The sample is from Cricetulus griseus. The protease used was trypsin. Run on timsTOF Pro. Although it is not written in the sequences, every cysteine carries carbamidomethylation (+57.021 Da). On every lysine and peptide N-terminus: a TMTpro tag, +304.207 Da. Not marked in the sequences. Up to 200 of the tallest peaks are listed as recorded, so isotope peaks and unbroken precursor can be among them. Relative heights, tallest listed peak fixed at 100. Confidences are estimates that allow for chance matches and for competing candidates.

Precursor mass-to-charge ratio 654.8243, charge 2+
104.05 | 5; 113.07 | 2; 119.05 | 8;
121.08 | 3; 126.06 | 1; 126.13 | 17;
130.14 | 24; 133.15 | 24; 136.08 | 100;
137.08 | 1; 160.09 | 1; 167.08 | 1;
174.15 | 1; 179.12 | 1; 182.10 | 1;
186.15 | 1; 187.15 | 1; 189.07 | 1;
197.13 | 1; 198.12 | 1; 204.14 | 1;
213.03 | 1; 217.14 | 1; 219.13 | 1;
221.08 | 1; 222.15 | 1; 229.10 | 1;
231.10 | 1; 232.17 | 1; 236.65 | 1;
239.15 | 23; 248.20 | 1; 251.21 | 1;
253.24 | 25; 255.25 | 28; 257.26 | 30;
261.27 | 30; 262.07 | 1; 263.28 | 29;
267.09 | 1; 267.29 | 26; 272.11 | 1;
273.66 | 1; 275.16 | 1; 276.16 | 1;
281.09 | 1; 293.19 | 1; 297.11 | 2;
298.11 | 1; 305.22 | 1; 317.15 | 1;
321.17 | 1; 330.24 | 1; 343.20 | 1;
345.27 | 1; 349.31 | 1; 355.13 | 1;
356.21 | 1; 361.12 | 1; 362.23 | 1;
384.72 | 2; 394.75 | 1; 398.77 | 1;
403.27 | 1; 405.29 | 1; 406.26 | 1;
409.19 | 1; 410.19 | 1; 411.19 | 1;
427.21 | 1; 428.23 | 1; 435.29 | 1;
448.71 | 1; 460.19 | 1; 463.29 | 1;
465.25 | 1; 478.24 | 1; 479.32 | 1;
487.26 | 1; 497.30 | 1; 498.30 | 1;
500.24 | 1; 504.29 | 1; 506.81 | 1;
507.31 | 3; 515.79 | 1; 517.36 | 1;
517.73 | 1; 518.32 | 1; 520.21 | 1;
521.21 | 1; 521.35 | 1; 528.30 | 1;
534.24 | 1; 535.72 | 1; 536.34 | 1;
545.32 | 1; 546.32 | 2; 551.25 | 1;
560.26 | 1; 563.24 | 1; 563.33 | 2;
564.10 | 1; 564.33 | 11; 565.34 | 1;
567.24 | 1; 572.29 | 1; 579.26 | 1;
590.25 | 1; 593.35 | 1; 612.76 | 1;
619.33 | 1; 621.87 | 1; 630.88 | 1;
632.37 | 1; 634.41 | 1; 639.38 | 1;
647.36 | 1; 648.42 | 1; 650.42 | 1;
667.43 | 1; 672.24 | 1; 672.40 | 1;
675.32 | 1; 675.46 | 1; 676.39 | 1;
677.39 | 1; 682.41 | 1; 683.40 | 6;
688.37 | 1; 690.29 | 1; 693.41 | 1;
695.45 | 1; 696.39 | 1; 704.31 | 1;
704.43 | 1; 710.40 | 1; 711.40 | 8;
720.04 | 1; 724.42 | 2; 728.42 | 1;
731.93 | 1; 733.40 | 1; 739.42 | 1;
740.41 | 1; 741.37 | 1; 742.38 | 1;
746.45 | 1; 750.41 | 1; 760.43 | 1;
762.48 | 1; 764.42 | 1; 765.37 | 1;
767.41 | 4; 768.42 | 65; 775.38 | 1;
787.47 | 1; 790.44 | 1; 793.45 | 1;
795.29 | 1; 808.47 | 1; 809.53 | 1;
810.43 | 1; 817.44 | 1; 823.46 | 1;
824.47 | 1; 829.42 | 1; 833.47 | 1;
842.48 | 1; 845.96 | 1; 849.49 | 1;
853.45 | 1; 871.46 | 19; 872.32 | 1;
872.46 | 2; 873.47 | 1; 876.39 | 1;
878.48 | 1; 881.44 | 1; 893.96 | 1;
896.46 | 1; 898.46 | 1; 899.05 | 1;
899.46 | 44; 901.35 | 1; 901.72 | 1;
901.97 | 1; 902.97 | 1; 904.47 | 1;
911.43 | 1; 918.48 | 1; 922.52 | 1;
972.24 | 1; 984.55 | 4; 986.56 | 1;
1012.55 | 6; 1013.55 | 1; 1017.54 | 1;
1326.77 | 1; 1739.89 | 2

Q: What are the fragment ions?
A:
297.11  y2 +YD
410.19  y3 +I
406.26  b1 +T
507.31  b2 +T
564.33  b3 +G
711.40  b4 +F
768.42  b5 +G
899.46  b6 +M
1012.55  b7 +I
546.32  b3-H2O
750.41  b5-H2O
881.44  b6-H2O
479.32  a2
536.34  a3
683.40  a4
871.46  a6
984.55  a7
104.05  imm M
136.08  imm Y
126.13  reporter
130.14  reporter
133.15  reporter
137.08  imm Y iso1
872.46  a6 iso1
873.47  a6 iso2
1013.55  b7 iso1

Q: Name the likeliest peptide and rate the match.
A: TTGFGMIYD (almost certain, 99%)

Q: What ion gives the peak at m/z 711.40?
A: The peak at m/z 711.40 is b4: the first 4 residues (TTGF), charge 1+.